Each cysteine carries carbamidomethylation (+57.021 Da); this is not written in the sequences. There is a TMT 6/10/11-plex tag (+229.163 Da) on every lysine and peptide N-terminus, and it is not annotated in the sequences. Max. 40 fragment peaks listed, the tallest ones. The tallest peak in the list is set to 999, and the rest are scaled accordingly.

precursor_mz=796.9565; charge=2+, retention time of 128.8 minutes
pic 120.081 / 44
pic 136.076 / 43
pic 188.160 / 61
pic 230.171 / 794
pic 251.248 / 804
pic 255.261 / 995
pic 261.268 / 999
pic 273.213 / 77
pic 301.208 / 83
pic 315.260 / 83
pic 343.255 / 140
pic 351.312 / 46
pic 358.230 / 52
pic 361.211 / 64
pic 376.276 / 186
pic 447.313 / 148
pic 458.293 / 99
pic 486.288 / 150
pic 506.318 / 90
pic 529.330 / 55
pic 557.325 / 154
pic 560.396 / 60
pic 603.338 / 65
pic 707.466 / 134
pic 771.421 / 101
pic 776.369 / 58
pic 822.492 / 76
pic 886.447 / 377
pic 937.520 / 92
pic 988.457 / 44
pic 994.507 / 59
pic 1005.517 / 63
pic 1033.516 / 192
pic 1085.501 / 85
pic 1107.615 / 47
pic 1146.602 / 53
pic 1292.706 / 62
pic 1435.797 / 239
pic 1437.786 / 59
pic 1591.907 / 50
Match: AGQAVDDFIAK
Conf.: 0.99
Modifications: only the fixed ones | Elemental formula: C66[13C]8H119N15[15N]2O21 | Calculated mass: 1591.8976 Da | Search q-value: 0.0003 | Source protein: 6-phosphogluconate dehydrogenase, decarboxylating (MGAL_10B021916, A0A8B6H4C2) | Position in protein: 128-138 | Protein's organism: Mytilus galloprovincialis | Observed mass: 1591.898 Da | Order taken from the database: none
Peak assignments:
230.17: tag ion
886.45: b7
1033.52: b8
376.28: y1
557.33: b4
486.29: b3
447.31: y2
707.47: y4
771.42: b6
458.29: a3
937.52: y6
301.21: b1
273.21: a1
822.49: y5
1005.52: a8
1292.71: y10
560.40: y3
529.33: a4
1146.60: b9
358.23: b2
120.08: imm. F

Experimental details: Origin (species): Mytilus galloprovincialis. Digestion: trypsin. Instrument of acquisition: LTQ Orbitrap Elite.